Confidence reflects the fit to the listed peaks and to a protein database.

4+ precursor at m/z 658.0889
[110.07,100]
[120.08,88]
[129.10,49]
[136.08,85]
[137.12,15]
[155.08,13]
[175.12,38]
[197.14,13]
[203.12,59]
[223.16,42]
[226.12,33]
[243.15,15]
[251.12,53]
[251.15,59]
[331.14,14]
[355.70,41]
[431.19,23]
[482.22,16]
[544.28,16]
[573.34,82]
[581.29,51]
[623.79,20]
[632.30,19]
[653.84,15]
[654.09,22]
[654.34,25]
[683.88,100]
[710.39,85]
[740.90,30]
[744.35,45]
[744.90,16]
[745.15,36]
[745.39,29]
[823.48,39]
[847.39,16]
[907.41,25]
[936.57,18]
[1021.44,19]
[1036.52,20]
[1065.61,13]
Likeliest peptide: HLC(+57.02)AVYYNKNPGFEIIHGLLDR
Match confidence: 0.99
Theoretical neutral mass: 2628.3271 Da; Mass error: -0.2 ppm; Share of listed intensity explained: 77%; Protein match: Phenylalanine--tRNA ligase beta subunit (FARSB, Q9NSD9); Residues: 496-517; Measured neutral mass: 2628.326 Da
Peak assignments:
110.07: Imm-H
120.08: Imm-F
136.08: Imm-Y
155.08: int PG
175.12: y1
223.16: a2
243.15: int NK
251.15: b2
331.14: int C(+57.02)AV
355.70: y6^2
431.19: int PGFE
482.22: b4
544.28: int PGFEI
573.34: y5
581.29: b5
623.79: b10-17^2
632.30: b10^2
653.84: p-17^4
654.09: p-17^4 13C
654.34: p-17^4 13C2
683.88: y12^2
710.39: y6
740.90: y13^2
744.35: b6
823.48: y7
847.39: b14^2
907.41: b7
936.57: y8
1065.61: y9

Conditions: Organism: Homo sapiens. Experimental condition: extract: whole proteome; method: triplex SILAC (light/medium/heavy), basic reversed-phase fractionation, Q Exactive; silac mix: light lenalidomide 1 uM, medium lenalidomide 10 uM, heavy DMSO; fraction: 04. Protease: trypsin. Fragmentation mode: HCD.